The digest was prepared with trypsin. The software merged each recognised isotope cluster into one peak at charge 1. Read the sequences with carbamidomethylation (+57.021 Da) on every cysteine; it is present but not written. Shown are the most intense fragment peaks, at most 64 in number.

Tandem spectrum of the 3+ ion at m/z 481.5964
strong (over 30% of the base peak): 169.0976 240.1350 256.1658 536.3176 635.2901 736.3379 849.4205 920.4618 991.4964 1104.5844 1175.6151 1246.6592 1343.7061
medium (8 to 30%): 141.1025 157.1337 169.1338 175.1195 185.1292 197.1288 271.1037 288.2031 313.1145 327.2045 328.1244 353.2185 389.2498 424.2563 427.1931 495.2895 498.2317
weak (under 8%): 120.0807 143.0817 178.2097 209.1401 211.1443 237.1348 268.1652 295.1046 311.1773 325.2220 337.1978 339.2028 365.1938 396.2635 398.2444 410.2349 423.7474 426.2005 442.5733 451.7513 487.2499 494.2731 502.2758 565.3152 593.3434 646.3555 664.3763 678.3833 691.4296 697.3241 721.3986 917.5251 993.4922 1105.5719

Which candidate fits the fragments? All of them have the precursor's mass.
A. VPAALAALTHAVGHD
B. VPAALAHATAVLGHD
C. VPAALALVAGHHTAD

Answer: A
For the b and y ions, the match counts are 16 for A, 11 for B and 9 for C.

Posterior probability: 99%
Labelled peaks: 141.1025 int(PA-CO), 143.0817 int(AA), 157.1337 int(AL-CO), 169.0976 int(PA), 169.1338 a2, 185.1292 int(AL), 197.1288 b2, 240.1350 int(PAA), 256.1658 int(AAL), 268.1652 b3, 271.1037 y2, 327.2045 int(AALA), 328.1244 y3, 339.2028 b4, 353.2185 int(PAAL), 365.1938 int(HAVG), 424.2563 int(PAALA), 427.1931 y4, 487.2499 y10-H2O²⁺, 495.2895 int(PAALAA), 498.2317 y5, 635.2901 y6, 736.3379 y7, 849.4205 y8, 920.4618 y9, 991.4964 y10, 1104.5844 y11, 1175.6151 y12, 1246.6592 y13, 1343.7061 y14